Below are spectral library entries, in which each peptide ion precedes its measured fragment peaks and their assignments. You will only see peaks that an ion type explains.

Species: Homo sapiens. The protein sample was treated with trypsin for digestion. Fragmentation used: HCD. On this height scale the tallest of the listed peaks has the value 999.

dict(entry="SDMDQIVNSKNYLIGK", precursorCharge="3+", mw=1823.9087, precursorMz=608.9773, m_z=[101.071, 104.053, 129.102, 130.086, 136.075, 147.112, 159.112, 175.071, 186.122, 187.108, 203.066, 204.134, 214.154, 219.079, 242.150, 244.092, 247.074, 316.093, 317.217, 357.175, 375.132, 430.299, 518.794, 568.328, 624.868, 679.892, 680.387, 688.898, 737.905, 746.411, 811.926, 812.433, 922.526, 1019.555, 1036.572, 1135.645], RelativeIntensity=[229, 999, 496, 94, 463, 215, 116, 557, 109, 128, 746, 607, 86, 132, 81, 320, 154, 69, 244, 174, 263, 72, 148, 330, 214, 85, 277, 149, 82, 578, 327, 380, 126, 60, 226, 222], label=["immonium Q", "immonium M", "y1-H2O", "y1-NH3", "immonium Y", "y1", "y3++", "a2", "y2-H2O", "y2-NH3", "b2", "y2", "QI-CO internal", "DM-CO internal", "QI internal", "DQ internal", "DM internal", "b3-H2O", "y3", "DQI internal", "MDQ internal", "y4", "y9++", "y10++", "y11++", "y12-H2O++", "y12-NH3++", "y12++", "y13-NH3++", "y13++", "y14++", "y14++ M+1", "y8", "y9-NH3", "y9", "y10"])
ID confidence: 99%